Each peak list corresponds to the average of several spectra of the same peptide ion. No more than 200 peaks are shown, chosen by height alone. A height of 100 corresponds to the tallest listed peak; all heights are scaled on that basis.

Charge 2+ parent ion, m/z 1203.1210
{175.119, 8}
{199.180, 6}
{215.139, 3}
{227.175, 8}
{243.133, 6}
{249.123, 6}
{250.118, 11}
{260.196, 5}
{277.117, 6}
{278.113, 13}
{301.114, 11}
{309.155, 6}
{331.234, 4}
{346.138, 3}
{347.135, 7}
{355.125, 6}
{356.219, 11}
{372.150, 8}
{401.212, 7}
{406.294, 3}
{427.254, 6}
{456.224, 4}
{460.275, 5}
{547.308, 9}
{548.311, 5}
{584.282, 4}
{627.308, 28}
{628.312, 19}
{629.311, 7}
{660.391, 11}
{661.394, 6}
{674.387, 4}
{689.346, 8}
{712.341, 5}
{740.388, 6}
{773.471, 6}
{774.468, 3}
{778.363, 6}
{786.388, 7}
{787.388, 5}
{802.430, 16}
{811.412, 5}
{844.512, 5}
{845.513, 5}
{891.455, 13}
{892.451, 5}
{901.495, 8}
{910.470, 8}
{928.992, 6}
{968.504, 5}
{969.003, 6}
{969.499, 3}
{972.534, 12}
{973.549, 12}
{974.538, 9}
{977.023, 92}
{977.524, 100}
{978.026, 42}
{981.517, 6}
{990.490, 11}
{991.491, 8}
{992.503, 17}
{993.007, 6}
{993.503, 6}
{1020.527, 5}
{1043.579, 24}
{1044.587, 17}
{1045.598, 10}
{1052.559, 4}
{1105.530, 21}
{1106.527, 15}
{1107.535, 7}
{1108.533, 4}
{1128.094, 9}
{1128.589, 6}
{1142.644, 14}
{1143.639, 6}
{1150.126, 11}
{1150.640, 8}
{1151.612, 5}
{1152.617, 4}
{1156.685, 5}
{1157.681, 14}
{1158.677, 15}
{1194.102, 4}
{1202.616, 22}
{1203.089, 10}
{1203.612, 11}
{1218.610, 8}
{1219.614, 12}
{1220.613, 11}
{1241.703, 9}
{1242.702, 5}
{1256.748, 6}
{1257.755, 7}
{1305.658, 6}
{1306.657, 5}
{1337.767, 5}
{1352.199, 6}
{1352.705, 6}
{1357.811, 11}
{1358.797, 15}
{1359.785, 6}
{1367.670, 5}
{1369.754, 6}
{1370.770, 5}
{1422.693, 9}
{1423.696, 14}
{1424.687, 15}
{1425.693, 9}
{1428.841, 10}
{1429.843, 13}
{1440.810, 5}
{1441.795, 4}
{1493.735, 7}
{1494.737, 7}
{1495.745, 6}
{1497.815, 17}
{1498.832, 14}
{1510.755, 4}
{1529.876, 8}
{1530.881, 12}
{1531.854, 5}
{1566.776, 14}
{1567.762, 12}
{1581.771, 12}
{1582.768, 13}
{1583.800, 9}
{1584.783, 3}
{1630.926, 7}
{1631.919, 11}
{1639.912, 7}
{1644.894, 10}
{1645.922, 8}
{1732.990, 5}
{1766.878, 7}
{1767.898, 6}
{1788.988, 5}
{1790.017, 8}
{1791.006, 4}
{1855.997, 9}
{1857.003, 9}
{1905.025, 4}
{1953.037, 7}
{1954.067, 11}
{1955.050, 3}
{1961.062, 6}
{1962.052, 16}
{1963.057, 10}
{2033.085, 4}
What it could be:
1) NYSSPPN(deam)FGAKVVAAVLNDEALK - 0.95
2) N(deam)YSSPPNFGAKVVAAVLNDEALK - 0.05
Modifications: deamidation on N7; Chemical formula: C108H169N27O35; Monoisotopic mass: 2404.2274 Da
Fragment annotation for the first candidate: a2 at 250.118 | y2 at 260.196 | b2 at 278.113 | y3 at 331.234 | b3-H2O at 347.135 | y4 at 460.275 | y6 at 689.346 | y7 at 802.430 | y8 at 901.495 | y18^2 at 928.992 | y9 at 972.534 | y9 isotope at 973.549 | y9 2nd isotope at 974.538 | y10 at 1043.579 | y10 isotope at 1044.587 | y10 2nd isotope at 1045.598 | y11 at 1142.644 | y11 isotope at 1143.639 | precursor-H2O^2 at 1194.102 | y12 at 1241.703 | y12 isotope at 1242.702 | y14 at 1440.810 | y14 isotope at 1441.795 | y16 at 1644.894 | y16 isotope at 1645.922 | y19 at 1954.067 | y19 isotope at 1955.050

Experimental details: Organism: Escherichia coli. Fragmentation was done with HCD.